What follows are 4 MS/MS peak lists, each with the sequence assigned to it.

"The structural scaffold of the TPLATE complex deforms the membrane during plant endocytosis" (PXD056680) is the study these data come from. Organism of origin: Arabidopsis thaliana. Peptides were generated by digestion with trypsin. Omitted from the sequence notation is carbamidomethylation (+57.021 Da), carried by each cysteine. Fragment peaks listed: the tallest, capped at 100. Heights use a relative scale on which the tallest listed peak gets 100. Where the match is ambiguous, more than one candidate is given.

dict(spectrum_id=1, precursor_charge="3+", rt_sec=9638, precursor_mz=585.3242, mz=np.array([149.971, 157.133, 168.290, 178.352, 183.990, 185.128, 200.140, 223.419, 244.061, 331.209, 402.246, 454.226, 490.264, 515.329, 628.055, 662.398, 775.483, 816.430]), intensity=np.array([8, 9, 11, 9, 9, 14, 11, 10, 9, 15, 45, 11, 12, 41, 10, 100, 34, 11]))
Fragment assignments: 662.398 is y_6 | 402.246 is y_4 | 515.329 is y_5 | 775.483 is y_7 | 331.209 is y_3 | 185.128 is b_2 | 816.430 is b_8 | 157.133 is a_2
Peptide matches: {"LAADFLANYIFLAVGR": "90%"}
Modified residues: none
Matched intensity: 73%

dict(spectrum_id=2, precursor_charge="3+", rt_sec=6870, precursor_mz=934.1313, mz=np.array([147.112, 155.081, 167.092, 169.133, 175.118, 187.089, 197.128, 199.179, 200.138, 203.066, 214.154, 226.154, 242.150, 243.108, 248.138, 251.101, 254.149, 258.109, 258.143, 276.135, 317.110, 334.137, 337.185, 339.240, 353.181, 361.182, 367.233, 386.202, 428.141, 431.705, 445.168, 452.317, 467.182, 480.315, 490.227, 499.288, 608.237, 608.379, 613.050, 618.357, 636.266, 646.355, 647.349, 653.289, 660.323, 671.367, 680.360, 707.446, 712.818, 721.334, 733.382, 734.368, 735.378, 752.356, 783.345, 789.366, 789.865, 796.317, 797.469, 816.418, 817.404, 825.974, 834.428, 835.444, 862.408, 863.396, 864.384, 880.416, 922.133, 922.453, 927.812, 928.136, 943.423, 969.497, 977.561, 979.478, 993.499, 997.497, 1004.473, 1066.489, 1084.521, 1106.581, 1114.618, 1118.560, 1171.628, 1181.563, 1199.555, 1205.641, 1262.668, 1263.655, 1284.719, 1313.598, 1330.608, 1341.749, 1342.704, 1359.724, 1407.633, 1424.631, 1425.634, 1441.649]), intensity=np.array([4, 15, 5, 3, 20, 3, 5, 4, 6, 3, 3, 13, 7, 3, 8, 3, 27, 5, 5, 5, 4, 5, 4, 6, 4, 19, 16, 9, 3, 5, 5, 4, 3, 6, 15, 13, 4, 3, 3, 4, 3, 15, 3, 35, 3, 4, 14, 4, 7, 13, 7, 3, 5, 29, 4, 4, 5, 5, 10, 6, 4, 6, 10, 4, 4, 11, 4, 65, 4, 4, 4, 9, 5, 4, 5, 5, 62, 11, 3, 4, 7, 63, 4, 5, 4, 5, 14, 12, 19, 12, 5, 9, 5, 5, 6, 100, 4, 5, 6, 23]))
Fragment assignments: 1359.724 is y_12 | 880.416 is y_7 | 1106.581 is y_9 | 993.499 is y_8 | 653.289 is y_5 | 752.356 is y_6 | 254.149 is int. PGV | 1441.649 is b_12 | 175.118 is y_1 | 1262.668 is y_11 | 361.182 is y_3 | 367.233 is int. PGVL | 490.227 is y_4 | 646.355 is b_5 | 155.081 is int. PG | 1199.555 is b_10 | 680.360 is y_12(2+) | 721.334 is b_12(2+) | 499.288 is b_4 | 1205.641 is y_10 | 997.497 is b_8 | 863.396 is y_7-NH3 | 834.428 is b_7 | 1313.598 is b_11 | 386.202 is b_3 | 928.136 is precursor-H2O(3+) | 1084.521 is b_9 | 712.818 is b_12-NH3(2+) | 733.382 is b_6 | 242.150 is int. QI | 480.315 is int. PGVLI | 816.418 is b_7-H2O | 1342.704 is y_12-NH3 | 1425.634 is b_12-NH3+i | 431.705 is y_7-H2O(2+) | 258.143 is b_2 | 445.168 is int. SDNQ | 258.109 is int. EQ | 1424.631 is b_12-NH3 | 1181.563 is b_10-H2O | 979.478 is b_8-H2O | 789.865 is b_14-NH3(2+) | 735.378 is y_13-H2O(2+) | 671.367 is y_12-H2O(2+) | 969.497 is a_8 | 317.110 is int. SDN | 862.408 is y_7-H2O | 789.366 is b_14-H2O(2+) | 618.357 is a_5 | 817.404 is b_7-NH3 | 214.154 is int. QI-CO | 203.066 is int. SD | 608.379 is int. PGVLIQ | 243.108 is int. NQ | 251.101 is int. YS | 636.266 is y_5-NH3
Peptide matches: {"KEQIFSTYSDNQPGVLIQVYEGER": "99%"}
Modified residues: none
Matched intensity: 79%

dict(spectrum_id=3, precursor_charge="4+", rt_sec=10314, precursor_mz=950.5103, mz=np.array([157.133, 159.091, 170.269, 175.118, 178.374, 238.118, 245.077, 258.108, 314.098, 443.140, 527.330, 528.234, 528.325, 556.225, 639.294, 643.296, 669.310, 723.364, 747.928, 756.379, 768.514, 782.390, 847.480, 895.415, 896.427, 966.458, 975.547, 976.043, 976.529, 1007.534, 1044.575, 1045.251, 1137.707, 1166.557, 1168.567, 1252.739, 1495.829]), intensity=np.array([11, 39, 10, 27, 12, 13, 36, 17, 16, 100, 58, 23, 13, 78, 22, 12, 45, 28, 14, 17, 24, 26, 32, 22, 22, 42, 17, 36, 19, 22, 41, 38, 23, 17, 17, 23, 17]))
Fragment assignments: 443.140 is b_4 | 556.225 is b_5 | 527.330 is y_5 | 669.310 is b_6 | 976.043 is y_21(2+)+i | 245.077 is int. DE | 847.480 is y_17(2+) | 175.118 is y_1 | 782.390 is b_7 | 768.514 is y_7 | 1137.707 is y_11 | 1252.739 is y_12 | 528.234 is a_5 | 975.547 is y_21(2+) | 258.108 is int. AEG | 314.098 is b_3
Peptide matches: {"[Gln->pyro-Glu]-QSDEIILFIDEVHTLIGAGAAEGAIDAANILKPALAR": "90%"}
Modified residues: cyclisation to pyroglutamate on the N-terminus
Matched intensity: 57%

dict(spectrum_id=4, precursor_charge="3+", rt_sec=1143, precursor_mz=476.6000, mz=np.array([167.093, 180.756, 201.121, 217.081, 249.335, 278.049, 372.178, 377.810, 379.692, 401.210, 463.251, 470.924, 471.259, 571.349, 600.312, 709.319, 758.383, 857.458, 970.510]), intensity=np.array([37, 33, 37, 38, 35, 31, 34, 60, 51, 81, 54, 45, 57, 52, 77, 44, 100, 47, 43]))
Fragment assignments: 758.383 is y_8 | 600.312 is y_6 | 471.259 is precursor-NH3(3+)+i | 463.251 is y_5 | 571.349 is b_5 | 379.692 is y_8(2+) | 857.458 is y_9 | 470.924 is precursor-NH3(3+) | 217.081 is int. ES
Peptide matches: {"KESILVSAHTSAGK": "90%"}
Modified residues: none
Matched intensity: 55%